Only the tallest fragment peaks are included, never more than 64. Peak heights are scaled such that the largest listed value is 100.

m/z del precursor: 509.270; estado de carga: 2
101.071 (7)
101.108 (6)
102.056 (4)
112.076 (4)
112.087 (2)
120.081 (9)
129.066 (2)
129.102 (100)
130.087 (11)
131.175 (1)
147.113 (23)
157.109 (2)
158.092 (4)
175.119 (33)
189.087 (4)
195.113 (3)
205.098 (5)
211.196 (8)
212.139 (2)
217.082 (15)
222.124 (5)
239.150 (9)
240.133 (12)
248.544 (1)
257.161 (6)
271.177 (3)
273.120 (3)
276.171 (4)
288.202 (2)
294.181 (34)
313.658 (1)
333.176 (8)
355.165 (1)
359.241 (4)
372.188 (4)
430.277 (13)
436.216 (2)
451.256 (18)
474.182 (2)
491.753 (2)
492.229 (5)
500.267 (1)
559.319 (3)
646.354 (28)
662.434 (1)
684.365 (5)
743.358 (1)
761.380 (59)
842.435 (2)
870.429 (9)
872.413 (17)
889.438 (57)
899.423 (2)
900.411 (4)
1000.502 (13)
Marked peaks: {"y1": 175.12, "y2": 288.20, "y3": 359.24, "y4": 430.28, "y5": 559.32, "y6": 646.35, "y7": 761.38, "y8": 889.44, "b2": 257.16, "b3": 372.19, "y1-H2O": 157.11, "y1-NH3": 158.09, "y2-NH3": 271.18, "y8-NH3": 872.41, "y8-H2O++": 436.22, "b2-H2O": 239.15, "b2-NH3": 240.13, "b3-NH3": 355.17, "a1": 101.11, "prec-H2O++": 500.27, "internal SE-CO": 189.09, "internal SE": 217.08, "immonium Q": 101.07, "immonium E": 102.06, "immonium R-NH3": 112.09}
Sequences that fit: {"KQDSEAAIR": "firm"}
Elemental formula: C41H72N14O16; Share of listed intensity explained: 51%; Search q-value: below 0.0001; Protein: Response regulator aspartate phosphatase B (rapB, P70962); Organism: Bacillus subtilis; Neutral mass: 1016.525 Da

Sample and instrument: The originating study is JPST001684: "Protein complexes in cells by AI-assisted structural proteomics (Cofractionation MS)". The analysed material came from Bacillus subtilis subsp. subtilis str. 168. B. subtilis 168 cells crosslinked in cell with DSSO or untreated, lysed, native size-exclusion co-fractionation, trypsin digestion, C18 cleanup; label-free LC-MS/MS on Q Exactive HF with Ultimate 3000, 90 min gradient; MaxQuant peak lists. Sample details: strain: 168. The protein sample was treated with trypsin for digestion.